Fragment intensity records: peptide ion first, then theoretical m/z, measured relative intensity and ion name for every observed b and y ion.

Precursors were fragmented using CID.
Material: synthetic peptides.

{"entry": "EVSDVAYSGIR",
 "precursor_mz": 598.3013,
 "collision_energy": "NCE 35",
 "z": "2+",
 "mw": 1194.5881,
 "peak_mz": [175.119,229.118,288.203,298.164,316.150,345.224,383.216,431.177,432.257,484.246,530.246,533.780,595.320,666.357,764.346,765.425,851.378,880.452,908.400,967.484,1021.484,1066.553],
 "i": [31,48,41,29,13,194,5,68,483,283,247,18,59,1000,94,130,79,60,20,289,34,1],
 "annotation": ["y1","b2","y2","y5(2+)","b3","y3","y7(2+)","b4","y4","y9(2+)","b5","y10(2+)","y5","y6","b7","y7","b8","y8","b9","y9","b10","y10"]}

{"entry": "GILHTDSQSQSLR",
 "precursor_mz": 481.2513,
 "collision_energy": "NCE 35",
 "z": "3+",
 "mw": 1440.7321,
 "peak_mz": [144.605,171.113,175.119,188.121,211.132,252.150,261.655,284.197,288.203,295.666,319.169,359.696,362.685,375.235,403.212,421.256,426.714,460.725,503.294,511.249,522.303,534.259,577.775,579.779,590.326,634.318,636.321,637.330,718.384,724.362,805.416,852.421,920.443,939.453,1021.491,1067.512,1154.544],
 "i": [2,62,53,4,4,59,1,15,105,292,14,81,72,633,114,34,506,31,633,34,14,346,70,42,1000,39,386,228,31,123,5,196,1,31,3,1,1],
 "annotation": ["y2(2+)","b2","y1","y3(2+)","b4(2+)","y4(2+)","b5(2+)","b3","y2","y5(2+)","b6(2+)","y6(2+)","b7(2+)","y3","y7(2+)","b4","b8(2+)","y8(2+)","y4","y9(2+)","b5","b10(2+)","b11(2+)","y10(2+)","y5","b12(2+)","y11(2+)","b6","y6","b7","y7","b8","y8","b9","y9","b10","b11"]}

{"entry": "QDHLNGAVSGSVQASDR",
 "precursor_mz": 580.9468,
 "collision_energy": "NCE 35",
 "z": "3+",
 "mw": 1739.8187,
 "peak_mz": [175.119,189.093,191.079,224.611,244.093,247.622,288.640,290.146,304.643,333.154,338.175,368.672,377.178,381.691,410.201,418.206,448.215,453.717,461.723,490.233,494.236,503.252,538.770,567.281,576.274,608.279,647.313,665.300,675.342,682.831,726.347,736.337,749.374,762.374,783.861,819.396,835.406,906.428,922.438,979.459,1005.496,1066.491,1076.533,1165.560,1247.597],
 "i": [92,7,9,6,40,3,105,266,22,15,153,94,640,71,215,278,931,601,433,204,194,357,110,109,185,49,1000,112,371,900,494,416,89,323,85,426,431,388,101,59,34,69,4,54,3],
 "annotation": ["y1","y3(2+)","b3(2+)","y4(2+)","b2","b4(2+)","y5(2+)","y2","b5(2+)","b6(2+)","y6(2+)","b7(2+)","y3","y7(2+)","y8(2+)","b8(2+)","y4","y9(2+)","b9(2+)","b10(2+)","b4","y10(2+)","y11(2+)","y12(2+)","y5","b5","b13(2+)","b6","y6","b14(2+)","b15(2+)","b7","y15(2+)","y7","b16(2+)","y8","b8","y9","b9","b10","y10","b11","y11","b12","y13"]}

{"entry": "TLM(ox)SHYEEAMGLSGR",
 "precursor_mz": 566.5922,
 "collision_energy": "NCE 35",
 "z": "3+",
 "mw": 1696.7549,
 "peak_mz": [175.119,215.139,232.140,245.143,319.172,346.181,375.168,432.257,439.689,449.206,475.224,489.278,504.211,539.729,586.265,605.249,620.318,625.285,633.760,668.801,690.302,691.356,733.818,742.319,749.329,762.329,820.398,878.371,949.441,1007.414,1078.451,1209.491],
 "i": [35,37,54,25,181,36,9,166,48,65,30,622,273,599,1,490,136,98,238,53,256,94,202,184,46,25,1000,16,12,35,73,17],
 "annotation": ["y1","b2","y2","y5(2+)","y3","y7(2+)","b6(2+)","y4","b7(2+)","b4","y9(2+)","y5","b8(2+)","b9(2+)","b5","b10(2+)","y6","y11(2+)","b11(2+)","y12(2+)","b12(2+)","y7","b13(2+)","y13(2+)","b6","b14(2+)","y8","b7","y9","b8","b9","b10"]}

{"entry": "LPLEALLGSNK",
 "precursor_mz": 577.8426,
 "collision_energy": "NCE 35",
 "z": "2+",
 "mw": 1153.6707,
 "peak_mz": [211.144,261.156,316.192,324.228,348.188,405.209,416.232,453.271,472.774,518.293,521.301,524.308,631.377,637.392,702.414,750.476,807.497,831.457,894.529,944.541,1008.572,1041.594],
 "i": [72,15,1,33,44,210,1,80,36,161,1000,89,151,141,278,91,25,306,8,297,11,79],
 "annotation": ["b2","y2","y6(2+)","b3","y3","y4","y8(2+)","b4","y9(2+)","y5","y10(2+)","b5","y6","b6","y7","b7","b8","y8","b9","y9","b10","y10"]}

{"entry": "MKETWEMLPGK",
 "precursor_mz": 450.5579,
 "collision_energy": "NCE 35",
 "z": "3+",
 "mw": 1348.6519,
 "peak_mz": [147.113,151.097,195.096,204.134,207.639,260.143,273.159,301.187,337.681,338.660,389.185,403.181,414.271,430.720,468.701,481.244,490.233,525.243,545.312,573.770,602.280,609.813,674.354,676.312,805.355,860.433,936.395,961.481,1049.479,1090.524],
 "i": [19,9,4,39,27,64,141,723,56,398,182,528,386,182,160,13,45,139,1000,25,45,569,370,230,134,5,48,1,6,3],
 "annotation": ["y1","y3(2+)","b3(2+)","y2","y4(2+)","b2","y5(2+)","y3","y6(2+)","b5(2+)","b3","b6(2+)","y4","y7(2+)","b7(2+)","y8(2+)","b4","b8(2+)","y5","b9(2+)","b10(2+)","y10(2+)","y6","b5","b6","y7","b7","y8","b8","y9"]}

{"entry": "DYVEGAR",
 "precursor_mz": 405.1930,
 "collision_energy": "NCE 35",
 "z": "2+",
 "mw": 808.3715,
 "peak_mz": [175.119,246.156,266.148,279.098,303.178,347.680,378.166,432.220,507.209,531.289,564.230,635.267,694.352],
 "i": [20,13,39,588,240,17,364,665,122,1000,7,10,1],
 "annotation": ["y1","y2","y5(2+)","b2","y3","y6(2+)","b3","y4","b4","y5","b5","b6","y6"]}

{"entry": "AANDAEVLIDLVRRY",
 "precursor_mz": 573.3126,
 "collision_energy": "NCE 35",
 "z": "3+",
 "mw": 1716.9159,
 "peak_mz": [182.081,247.645,257.124,297.180,338.182,353.722,372.151,411.235,443.188,467.777,494.283,524.319,573.853,593.352,638.375,671.299,673.893,706.436,731.407,784.384,788.428,821.463,823.947,897.468,1012.495,1047.631],
 "i": [1,1,5,1,1,12,17,6,11,16,1,25,1,1,85,2,100,4,94,2,1000,1,60,1,1,1],
 "annotation": ["y1","y3(2+)","b3","y4(2+)","y2","y5(2+)","b4","y6(2+)","b5","y7(2+)","y3","y8(2+)","y9(2+)","y4","y10(2+)","b7","y11(2+)","y5","y12(2+)","b8","y13(2+)","y6","y14(2+)","b9","b10","y8"]}

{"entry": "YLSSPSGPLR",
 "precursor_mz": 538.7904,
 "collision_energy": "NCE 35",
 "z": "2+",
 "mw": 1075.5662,
 "peak_mz": [175.119,265.158,277.155,288.203,313.685,357.201,364.187,385.256,400.717,442.277,451.219,457.259,548.271,626.362,635.304,692.325,713.394,789.378,800.426,902.462,913.510],
 "i": [10,2,321,23,65,18,88,17,24,27,77,14,5,518,29,4,180,2,1000,16,13],
 "annotation": ["y1","y5(2+)","b2","y2","y6(2+)","y7(2+)","b3","y3","y8(2+)","y4","b4","y9(2+)","b5","y6","b6","b7","y7","b8","y8","b9","y9"]}

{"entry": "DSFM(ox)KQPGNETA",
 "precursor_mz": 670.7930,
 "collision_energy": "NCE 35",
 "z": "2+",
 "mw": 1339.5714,
 "peak_mz": [191.103,203.066,320.145,350.135,377.165,422.712,434.188,454.203,491.210,496.229,497.170,569.763,588.262,625.265,626.269,716.321,753.324,844.416,850.376,907.398,991.451,1021.441,1138.520,1150.483,1225.552,1251.531],
 "i": [5,1,14,19,1,1,9,1,9,16,118,104,1000,115,187,58,825,167,22,35,70,75,3,67,1,1],
 "annotation": ["y2","b2","y3","b3","b6(2+)","y8(2+)","y4","b8(2+)","y5","y9(2+)","b4","y10(2+)","y6","b5","b11(2+)","y7","b6","y8","b7","b8","y9","b9","y10","b10","y11","b11"]}

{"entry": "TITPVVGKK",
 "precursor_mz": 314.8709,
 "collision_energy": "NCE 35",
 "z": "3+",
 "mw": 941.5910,
 "peak_mz": [138.108,147.113,166.618,215.139,216.152,265.687,275.208,332.229,398.750,413.239,421.279,431.298,512.308,530.366,611.376,627.419,668.398],
 "i": [1,87,14,1000,365,3,23,308,48,150,184,341,111,73,1,22,1],
 "annotation": ["y2(2+)","y1","y3(2+)","b2","y4(2+)","y5(2+)","y2","y3","b8(2+)","b4","y8(2+)","y4","b5","y5","b6","y6","b7"]}

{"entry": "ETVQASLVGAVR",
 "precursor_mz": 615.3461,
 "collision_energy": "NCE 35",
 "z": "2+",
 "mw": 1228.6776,
 "peak_mz": [175.119,231.098,274.187,307.703,330.166,345.224,351.219,402.246,450.767,458.225,500.301,501.314,529.262,550.825,701.430,729.378,772.468,828.446,885.468,900.526,956.505,999.595,1055.573,1100.642],
 "i": [28,21,139,1,25,162,3,1000,104,58,181,693,115,11,757,81,597,165,48,292,47,57,44,1],
 "annotation": ["y1","b2","y2","y6(2+)","b3","y3","y7(2+)","y4","y9(2+)","b4","y10(2+)","y5","b5","y11(2+)","y7","b7","y8","b8","b9","y9","b10","y10","b11","y11"]}

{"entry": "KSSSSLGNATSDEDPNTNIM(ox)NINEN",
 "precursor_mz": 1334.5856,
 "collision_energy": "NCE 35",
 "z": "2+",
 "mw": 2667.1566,
 "peak_mz": [376.146,390.198,477.230,489.230,568.265,590.314,603.273,647.336,690.300,750.309,761.379,832.416,846.371,863.393,903.393,933.464,959.935,977.436,1020.496,1033.453,1078.483,1090.474,1135.523,1147.016,1192.526,1204.037,1264.565,1268.559,1289.579,1379.592,1404.606,1476.645,1533.649,1590.688,1648.676,1691.735,1735.708,1805.778,1836.755,1907.792,1918.862],
 "i": [5,3,9,23,6,67,33,24,2,74,57,107,24,29,12,127,13,34,86,14,38,47,177,299,18,44,225,320,598,1000,79,23,40,90,36,93,66,67,41,22,150],
 "annotation": ["y3","b4","b5","y4","b12(2+)","b6","y5","b7","b14(2+)","y6","b8","b9","b17(2+)","y7","b18(2+)","b10","b19(2+)","y8","b11","b20(2+)","y9","b21(2+)","b12","b22(2+)","y10","b23(2+)","b13","b24(2+)","y11","b14","y12","b15","y13","b16","y14","b17","y15","b18","y16","y17","b19"]}

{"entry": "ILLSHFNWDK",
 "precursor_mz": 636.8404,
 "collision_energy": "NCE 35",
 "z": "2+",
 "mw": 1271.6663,
 "peak_mz": [227.175,262.140,340.259,355.169,356.213,413.235,423.698,427.292,448.219,467.214,506.274,523.756,562.262,564.350,580.298,709.330,711.419,825.462,846.389,933.421,1011.541,1046.505,1126.568,1159.589],
 "i": [188,48,38,3,2,12,173,28,76,165,65,1000,181,90,319,321,93,64,333,605,79,569,164,28],
 "annotation": ["b2","y2","b3","y5(2+)","b6(2+)","b7(2+)","y6(2+)","b4","y3","y7(2+)","b8(2+)","y8(2+)","y4","b5","y9(2+)","y5","b6","b7","y6","y7","b8","y8","b9","y9"]}